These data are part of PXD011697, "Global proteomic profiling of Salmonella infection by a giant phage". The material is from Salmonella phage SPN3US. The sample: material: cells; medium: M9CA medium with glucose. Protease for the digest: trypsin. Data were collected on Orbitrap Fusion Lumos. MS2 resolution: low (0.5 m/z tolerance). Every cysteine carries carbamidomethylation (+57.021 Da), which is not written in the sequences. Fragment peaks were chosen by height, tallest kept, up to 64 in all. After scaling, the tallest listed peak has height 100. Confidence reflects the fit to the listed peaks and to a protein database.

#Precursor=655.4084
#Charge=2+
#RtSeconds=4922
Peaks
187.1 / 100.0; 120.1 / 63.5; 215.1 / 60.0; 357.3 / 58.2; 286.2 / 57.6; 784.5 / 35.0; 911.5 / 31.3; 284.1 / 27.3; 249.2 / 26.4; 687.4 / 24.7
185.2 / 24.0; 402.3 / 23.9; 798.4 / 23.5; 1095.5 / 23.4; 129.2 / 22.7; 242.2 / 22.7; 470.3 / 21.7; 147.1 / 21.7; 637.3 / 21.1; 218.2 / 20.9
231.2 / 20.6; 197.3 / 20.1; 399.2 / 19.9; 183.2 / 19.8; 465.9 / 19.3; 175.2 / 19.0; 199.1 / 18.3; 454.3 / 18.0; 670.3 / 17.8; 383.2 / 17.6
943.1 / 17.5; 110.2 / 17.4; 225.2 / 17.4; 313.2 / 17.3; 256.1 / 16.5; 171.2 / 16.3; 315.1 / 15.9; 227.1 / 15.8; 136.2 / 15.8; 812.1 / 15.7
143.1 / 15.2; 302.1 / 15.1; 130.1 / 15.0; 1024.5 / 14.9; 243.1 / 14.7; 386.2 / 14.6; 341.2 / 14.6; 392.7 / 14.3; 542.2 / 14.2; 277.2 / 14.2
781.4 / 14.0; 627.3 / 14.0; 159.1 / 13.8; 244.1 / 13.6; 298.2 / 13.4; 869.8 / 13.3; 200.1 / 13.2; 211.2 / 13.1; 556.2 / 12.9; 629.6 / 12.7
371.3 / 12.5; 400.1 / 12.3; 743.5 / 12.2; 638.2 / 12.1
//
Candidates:
1. TLALLQAELPLK, 99%
Modified residues: none | Matched intensity: 37% | Bonds covered: 8 of 11 | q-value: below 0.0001 | Neutral mass: 1308.802 Da | Order taken from the database: T1-L2, A7-E8, P10-L11
Annotated peaks: y1-18 = 129.2 | y1 = 147.1 | a2 = 187.1 | b2 = 215.1 | y2-18 = 242.2 | b3 = 286.2 | y3 = 357.3 | a4 = 371.3 | b4 = 399.2 | y4 = 470.3 | y6 = 670.3 | y7-17 = 781.4 | y7 = 798.4 | y8 = 911.5 | y9 = 1024.5 | y10 = 1095.5